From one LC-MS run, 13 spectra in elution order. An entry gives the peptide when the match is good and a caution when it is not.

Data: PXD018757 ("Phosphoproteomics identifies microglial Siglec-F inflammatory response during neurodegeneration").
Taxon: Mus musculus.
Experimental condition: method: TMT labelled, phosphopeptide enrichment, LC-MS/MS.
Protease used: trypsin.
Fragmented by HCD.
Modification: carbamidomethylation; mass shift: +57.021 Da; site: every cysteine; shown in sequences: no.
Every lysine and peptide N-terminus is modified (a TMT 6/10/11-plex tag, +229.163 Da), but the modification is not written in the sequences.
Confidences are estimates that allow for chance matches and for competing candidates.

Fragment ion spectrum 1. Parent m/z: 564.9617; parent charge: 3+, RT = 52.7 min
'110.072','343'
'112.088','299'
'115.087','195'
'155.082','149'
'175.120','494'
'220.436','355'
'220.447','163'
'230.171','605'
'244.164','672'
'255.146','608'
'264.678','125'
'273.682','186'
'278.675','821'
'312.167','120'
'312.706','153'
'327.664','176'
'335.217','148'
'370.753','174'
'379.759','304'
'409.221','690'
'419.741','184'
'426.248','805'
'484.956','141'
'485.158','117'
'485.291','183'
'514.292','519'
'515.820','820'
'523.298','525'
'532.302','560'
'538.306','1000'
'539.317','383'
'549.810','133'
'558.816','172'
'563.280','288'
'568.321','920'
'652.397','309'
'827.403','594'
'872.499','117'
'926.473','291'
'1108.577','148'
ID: TRS(+79.97)LVGSDAAPGPR
Conf.: 0.98
Alternatives: none
Matched intensity: 60%
Annotation: 112.088 (Imm-R-NH3), 155.082 (int PG), 175.120 (y1), 230.171 (intact tag), 244.164 (b2++), 255.146 (y2-NH3), 278.675 (b3-H3PO4++), 312.167 (y3-NH3), 327.664 (b3++), 335.217 (b4-H3PO4++), 409.221 (y4-NH3), 426.248 (y4), 514.292 (b8-H3PO4++), 532.302 (p-H3PO4+++), 549.810 (b9-H3PO4++), 563.280 (b8++), 568.321 (y6), 827.403 (y9), 926.473 (y10), 1108.577 (y12-H3PO4)

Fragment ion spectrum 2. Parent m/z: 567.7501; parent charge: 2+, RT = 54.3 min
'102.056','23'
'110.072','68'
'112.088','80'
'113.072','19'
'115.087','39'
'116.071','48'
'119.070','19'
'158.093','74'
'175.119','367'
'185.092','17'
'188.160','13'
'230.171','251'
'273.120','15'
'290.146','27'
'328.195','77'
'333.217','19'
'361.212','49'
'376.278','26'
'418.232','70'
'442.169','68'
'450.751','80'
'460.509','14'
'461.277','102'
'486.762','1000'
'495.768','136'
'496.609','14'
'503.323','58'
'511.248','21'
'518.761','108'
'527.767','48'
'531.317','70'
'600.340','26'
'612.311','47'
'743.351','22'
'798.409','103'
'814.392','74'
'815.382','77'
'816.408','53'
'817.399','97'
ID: MGLS(+79.97)M(+15.99)DR
Conf.: 0.99
Alternatives: none
Matched intensity: 34%
Annotation: 112.088 (Imm-R-NH3), 158.093 (y1-NH3), 175.119 (y1), 230.171 (intact tag), 273.120 (y2-NH3), 290.146 (y2), 333.217 (a1), 361.212 (b1), 418.232 (b2), 503.323 (a3), 518.761 (p-H3PO4++), 531.317 (b3), 600.340 (b4-H3PO4)

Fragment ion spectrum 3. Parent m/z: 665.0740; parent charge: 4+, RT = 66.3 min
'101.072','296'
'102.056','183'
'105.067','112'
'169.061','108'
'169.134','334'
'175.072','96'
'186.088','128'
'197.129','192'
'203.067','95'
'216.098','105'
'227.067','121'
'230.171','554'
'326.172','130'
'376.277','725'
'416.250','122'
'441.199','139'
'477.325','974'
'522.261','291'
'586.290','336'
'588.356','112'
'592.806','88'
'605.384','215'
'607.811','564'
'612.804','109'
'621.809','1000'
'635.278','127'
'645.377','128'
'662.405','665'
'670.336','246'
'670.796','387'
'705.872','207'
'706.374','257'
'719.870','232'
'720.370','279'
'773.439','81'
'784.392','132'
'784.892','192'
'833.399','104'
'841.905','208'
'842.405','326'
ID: WAS(+79.97)SREDAGAPVEDSQGQTK
Conf.: 0.60
Alternatives: WASS(+79.97)REDAGAPVEDSQGQTK (0.40)
Annotation under the best match: 101.072 (Imm-Q), 102.056 (Imm-E), 169.134 (int PV-CO), 175.072 (int DS-CO), 186.088 (int QG), 197.129 (int PV), 203.067 (int DS), 216.098 (int SQ), 230.171 (intact tag), 326.172 (int PVE), 376.277 (y1), 416.250 (b1), 441.199 (int PVED), 477.325 (y2), 522.261 (b7-H3PO4++), 586.290 (b9-H3PO4++), 588.356 (y3-NH3), 605.384 (y3), 621.809 (b10-H3PO4++), 635.278 (b9++), 645.377 (y4-NH3), 662.405 (y4), 670.336 (b11-H3PO4++), 670.796 (b10++), 719.870 (b12-H3PO4++), 720.370 (b12-H3PO4++ 13C), 773.439 (y5-NH3), 784.392 (b13-H3PO4++), 784.892 (b13-H3PO4++ 13C), 841.905 (b14-H3PO4++), 842.405 (b14-H3PO4++ 13C)

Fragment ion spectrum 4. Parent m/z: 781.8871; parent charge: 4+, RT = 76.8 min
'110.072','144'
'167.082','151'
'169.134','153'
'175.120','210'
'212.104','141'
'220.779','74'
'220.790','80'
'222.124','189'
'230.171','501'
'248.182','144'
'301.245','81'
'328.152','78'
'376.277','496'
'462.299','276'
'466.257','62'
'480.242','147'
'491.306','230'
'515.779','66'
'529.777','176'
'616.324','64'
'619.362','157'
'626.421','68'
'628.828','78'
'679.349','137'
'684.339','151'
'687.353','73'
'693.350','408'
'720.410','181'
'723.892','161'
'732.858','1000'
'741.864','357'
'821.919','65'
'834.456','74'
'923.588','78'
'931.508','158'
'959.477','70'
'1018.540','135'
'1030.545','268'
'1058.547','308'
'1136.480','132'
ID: RDDGQASVPTEISGTS(+79.97)PVSPNTQDK
Conf.: 0.80
Alternatives: RDDGQASVPTEISGT(+79.97)SPVSPNTQDK (0.10)
Annotation under the best match: 212.104 (int PN), 230.171 (intact tag), 328.152 (int PTE), 376.277 (y1), 466.257 (y6++), 480.242 (b7++), 491.306 (y2), 529.777 (b8++), 616.324 (b3), 619.362 (y3), 628.828 (b10++), 684.339 (b11-H2O++), 693.350 (b11++), 720.410 (y4), 732.858 (y11-H2O++), 741.864 (y11++), 821.919 (b14++), 834.456 (y5), 931.508 (y6), 959.477 (b7), 1018.540 (y7), 1030.545 (a8), 1058.547 (b8)

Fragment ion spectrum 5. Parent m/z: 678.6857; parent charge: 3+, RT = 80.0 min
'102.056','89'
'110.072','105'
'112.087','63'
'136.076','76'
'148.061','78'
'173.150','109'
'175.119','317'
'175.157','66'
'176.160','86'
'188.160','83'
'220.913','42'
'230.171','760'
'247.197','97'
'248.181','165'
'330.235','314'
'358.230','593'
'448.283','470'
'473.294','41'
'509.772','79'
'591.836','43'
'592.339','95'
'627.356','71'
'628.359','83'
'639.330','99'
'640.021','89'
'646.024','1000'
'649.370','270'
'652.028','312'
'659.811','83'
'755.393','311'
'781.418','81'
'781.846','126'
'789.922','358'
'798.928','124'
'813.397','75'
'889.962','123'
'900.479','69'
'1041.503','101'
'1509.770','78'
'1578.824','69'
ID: QPS(+79.97)DSSIDKYVTR
Conf.: 0.95
Alternatives: none
Matched intensity: 64%
Annotation: 112.087 (Imm-R-NH3), 136.076 (Imm-Y), 175.119 (y1), 230.171 (intact tag), 330.235 (a1), 358.230 (b1), 448.283 (y5++), 473.294 (int DK), 639.330 (b4-H3PO4), 646.024 (p-H3PO4+++), 649.370 (y9++), 781.418 (b10-H3PO4++), 789.922 (y12-H3PO4++), 813.397 (b6-H3PO4), 1041.503 (b8-H3PO4), 1578.824 (y12-H3PO4)

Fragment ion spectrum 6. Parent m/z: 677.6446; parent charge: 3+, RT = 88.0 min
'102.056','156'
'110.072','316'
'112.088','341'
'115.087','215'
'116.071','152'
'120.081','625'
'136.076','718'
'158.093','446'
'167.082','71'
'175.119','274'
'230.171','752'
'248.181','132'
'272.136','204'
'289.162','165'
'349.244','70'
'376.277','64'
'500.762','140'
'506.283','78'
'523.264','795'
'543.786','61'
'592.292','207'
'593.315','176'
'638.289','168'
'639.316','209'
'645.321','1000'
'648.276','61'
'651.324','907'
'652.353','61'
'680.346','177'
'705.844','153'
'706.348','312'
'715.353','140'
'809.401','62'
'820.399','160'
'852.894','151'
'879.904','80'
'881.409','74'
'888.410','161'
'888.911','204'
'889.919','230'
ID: FESSYRNS(+79.97)LDSFGGR
Conf.: 0.90
Alternatives: FESSY(+79.97)RNSLDSFGGR (0.05)
Matched intensity: 53%
Annotation under the best match: 102.056 (Imm-E), 112.088 (Imm-R-NH3), 120.081 (Imm-F), 136.076 (Imm-Y), 158.093 (y1-NH3), 175.119 (y1), 230.171 (intact tag), 272.136 (y3-NH3), 289.162 (y3), 349.244 (a1), 506.283 (b2), 523.264 (y5), 593.315 (b3), 638.289 (y6), 652.353 (a4), 680.346 (b4), 705.844 (b10-H3PO4++), 820.399 (y8-H3PO4)

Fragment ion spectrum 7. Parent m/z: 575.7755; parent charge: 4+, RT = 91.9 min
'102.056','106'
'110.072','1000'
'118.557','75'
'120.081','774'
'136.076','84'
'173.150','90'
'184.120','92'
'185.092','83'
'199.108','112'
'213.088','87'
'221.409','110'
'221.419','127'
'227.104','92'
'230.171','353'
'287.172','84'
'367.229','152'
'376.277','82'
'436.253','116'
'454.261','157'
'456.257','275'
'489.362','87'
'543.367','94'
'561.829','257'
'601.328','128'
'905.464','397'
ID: HSFLESETHPPWS(+79.97)PPSR
Conf.: 0.90
Alternatives: none
Matched intensity: 72%
Annotation: 102.056 (Imm-E), 110.072 (Imm-H), 120.081 (Imm-F), 184.120 (b1++), 185.092 (int PS), 230.171 (intact tag), 367.229 (b1), 436.253 (b2-H2O), 454.261 (b2), 456.257 (y4), 601.328 (b3), 905.464 (y8-H3PO4)

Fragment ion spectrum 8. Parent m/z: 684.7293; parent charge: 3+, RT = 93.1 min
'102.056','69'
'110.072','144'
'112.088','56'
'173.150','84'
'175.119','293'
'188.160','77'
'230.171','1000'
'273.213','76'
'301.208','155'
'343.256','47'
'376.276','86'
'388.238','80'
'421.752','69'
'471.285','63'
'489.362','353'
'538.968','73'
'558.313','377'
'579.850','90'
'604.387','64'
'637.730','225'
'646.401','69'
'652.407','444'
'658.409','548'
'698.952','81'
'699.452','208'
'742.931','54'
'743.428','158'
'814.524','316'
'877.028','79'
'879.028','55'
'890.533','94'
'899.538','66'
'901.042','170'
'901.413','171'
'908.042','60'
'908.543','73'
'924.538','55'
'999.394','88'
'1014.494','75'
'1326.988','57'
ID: ASTS(+79.97)PQKPLDLK
Conf.: 0.80
Alternatives: AST(+79.97)SPQKPLDLK (0.15)
Annotation under the best match: 230.171 (intact tag), 273.213 (a1), 301.208 (b1), 376.276 (y1), 388.238 (b2), 489.362 (y2), 558.313 (b4-H3PO4), 604.387 (y3), 698.952 (y8++), 814.524 (y5), 908.543 (int PQKPLD)

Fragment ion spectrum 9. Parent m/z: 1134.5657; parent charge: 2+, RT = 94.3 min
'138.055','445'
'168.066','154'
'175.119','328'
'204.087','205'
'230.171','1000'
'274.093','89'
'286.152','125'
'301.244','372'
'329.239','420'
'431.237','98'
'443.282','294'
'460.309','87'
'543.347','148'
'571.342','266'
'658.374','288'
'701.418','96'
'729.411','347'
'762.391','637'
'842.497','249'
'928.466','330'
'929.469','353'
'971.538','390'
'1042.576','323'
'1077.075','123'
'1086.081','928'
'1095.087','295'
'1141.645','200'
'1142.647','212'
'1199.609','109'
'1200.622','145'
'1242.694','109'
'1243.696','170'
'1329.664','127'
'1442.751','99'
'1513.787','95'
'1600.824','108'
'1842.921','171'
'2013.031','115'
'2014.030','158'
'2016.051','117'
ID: VNQSALEAVTPS(+79.97)PSFQQR
Conf.: 0.98
Alternatives: none
Matched intensity: 66%
Annotation: 175.119 (y1), 230.171 (intact tag), 286.152 (y2-NH3), 301.244 (a1), 329.239 (b1), 431.237 (y3), 443.282 (b2), 543.347 (a3), 571.342 (b3), 658.374 (b4), 701.418 (a5), 729.411 (b5), 762.391 (y6), 842.497 (b6), 928.466 (y8-H3PO4), 929.469 (y8-H3PO4 13C), 971.538 (b7), 1042.576 (b8), 1141.645 (b9), 1142.647 (b9 13C), 1199.609 (y11-H3PO4), 1200.622 (y11-H3PO4 13C), 1242.694 (b10)

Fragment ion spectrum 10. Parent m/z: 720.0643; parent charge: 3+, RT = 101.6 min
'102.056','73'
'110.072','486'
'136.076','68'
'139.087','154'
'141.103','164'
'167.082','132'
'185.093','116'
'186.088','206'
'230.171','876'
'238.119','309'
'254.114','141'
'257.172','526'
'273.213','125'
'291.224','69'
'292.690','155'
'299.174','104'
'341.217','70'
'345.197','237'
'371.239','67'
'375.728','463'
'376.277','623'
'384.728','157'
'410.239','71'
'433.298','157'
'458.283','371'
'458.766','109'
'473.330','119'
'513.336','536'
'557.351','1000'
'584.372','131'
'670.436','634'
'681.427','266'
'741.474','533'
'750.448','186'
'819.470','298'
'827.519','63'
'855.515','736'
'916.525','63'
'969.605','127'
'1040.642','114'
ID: DLVLANLASPSS(+79.97)PAHK
Conf.: 0.85
Alternatives: DLVLANLAS(+79.97)PSSPAHK (0.10)
Matched intensity: 78%
Annotation under the best match: 110.072 (Imm-H), 167.082 (int SP-H2O), 185.093 (int SP), 186.088 (int AN), 230.171 (intact tag), 257.172 (y2++), 292.690 (y3++), 299.174 (int LAN), 341.217 (y4++), 345.197 (b1), 375.728 (y5-H3PO4++), 376.277 (y1), 458.283 (b2), 513.336 (y2), 557.351 (b3), 584.372 (y3), 670.436 (b4), 681.427 (y4), 741.474 (b5), 750.448 (y5-H3PO4), 827.519 (a6), 855.515 (b6)

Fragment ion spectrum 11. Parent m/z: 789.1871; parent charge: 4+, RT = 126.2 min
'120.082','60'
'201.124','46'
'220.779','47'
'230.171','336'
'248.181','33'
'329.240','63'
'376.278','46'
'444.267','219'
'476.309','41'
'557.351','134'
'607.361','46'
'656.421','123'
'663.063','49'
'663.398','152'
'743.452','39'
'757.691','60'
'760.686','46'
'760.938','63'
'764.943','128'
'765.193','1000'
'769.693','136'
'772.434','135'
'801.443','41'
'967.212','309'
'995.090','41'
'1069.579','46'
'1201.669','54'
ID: VDIVSPGGDNAGS(+79.97)LRKVETISSGK
Conf.: 0.50
Alternatives: VDIVSPGGDNAGSLRKVET(+79.97)ISSGK (0.30)
Annotation under the best match: 230.171 (intact tag), 329.240 (b1), 376.278 (y1), 444.267 (b2), 557.351 (b3), 607.361 (y4), 656.421 (b4), 743.452 (b5), 1069.579 (b9)

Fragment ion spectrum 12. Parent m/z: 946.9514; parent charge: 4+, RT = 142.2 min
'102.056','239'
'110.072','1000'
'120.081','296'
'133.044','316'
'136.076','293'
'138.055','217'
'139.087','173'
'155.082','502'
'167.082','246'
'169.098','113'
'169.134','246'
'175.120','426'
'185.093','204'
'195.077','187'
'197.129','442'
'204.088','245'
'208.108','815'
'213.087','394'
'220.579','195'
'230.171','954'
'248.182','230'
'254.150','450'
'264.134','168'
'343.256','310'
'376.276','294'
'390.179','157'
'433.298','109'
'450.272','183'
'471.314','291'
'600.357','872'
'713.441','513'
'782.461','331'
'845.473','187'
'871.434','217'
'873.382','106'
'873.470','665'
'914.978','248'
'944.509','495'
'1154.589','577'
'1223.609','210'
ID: LQELCAPDSS(+79.97)PPGVVPVLSAHS(+79.97)PSVGSEYFIR
Conf.: 0.50
Alternatives: LQELCAPDSSPPGVVPVLS(+79.97)AHS(+79.97)PSVGSEYFIR (0.25); LQELCAPDS(+79.97)SPPGVVPVLSAHS(+79.97)PSVGSEYFIR (0.10)
Annotation under the best match: 102.056 (Imm-E), 110.072 (Imm-H), 120.081 (Imm-F), 133.044 (Imm-C(cam)), 136.076 (Imm-Y), 155.082 (int PG), 167.082 (int PS-H2O), 169.098 (int AP), 169.134 (int VP-CO), 175.120 (y1), 185.093 (int PS), 197.129 (int VP), 213.087 (int PD), 230.171 (intact tag), 254.150 (int PGV), 343.256 (b1), 450.272 (int PPGVV), 471.314 (b2), 600.357 (b3), 713.441 (b4), 845.473 (a5), 871.434 (y7), 873.470 (b5), 944.509 (b6), 1154.589 (y10), 1223.609 (y11-H3PO4)

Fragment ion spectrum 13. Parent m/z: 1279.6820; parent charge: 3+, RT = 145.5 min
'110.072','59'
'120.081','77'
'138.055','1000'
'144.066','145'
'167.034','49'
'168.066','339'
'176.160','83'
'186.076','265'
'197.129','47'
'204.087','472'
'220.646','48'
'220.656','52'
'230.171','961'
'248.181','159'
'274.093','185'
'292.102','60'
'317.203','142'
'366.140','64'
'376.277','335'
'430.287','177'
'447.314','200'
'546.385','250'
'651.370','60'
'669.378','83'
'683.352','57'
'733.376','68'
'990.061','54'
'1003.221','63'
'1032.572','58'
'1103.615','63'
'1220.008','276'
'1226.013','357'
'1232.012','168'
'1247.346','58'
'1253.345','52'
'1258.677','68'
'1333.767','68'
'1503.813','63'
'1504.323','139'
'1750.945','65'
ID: SLM(+15.99)SS(+79.97)PEDLTKDFEELKAEEIDVAK
Conf.: 0.70
Alternatives: SLM(+15.99)S(+79.97)SPEDLTKDFEELKAEEIDVAK (0.20)
Annotation under the best match: 120.081 (Imm-F), 230.171 (intact tag), 317.203 (b1), 376.277 (y1), 430.287 (b2), 447.314 (y2), 546.385 (y3), 733.376 (b5-H3PO4), 990.061 (y13++), 1032.572 (y7), 1103.615 (y8)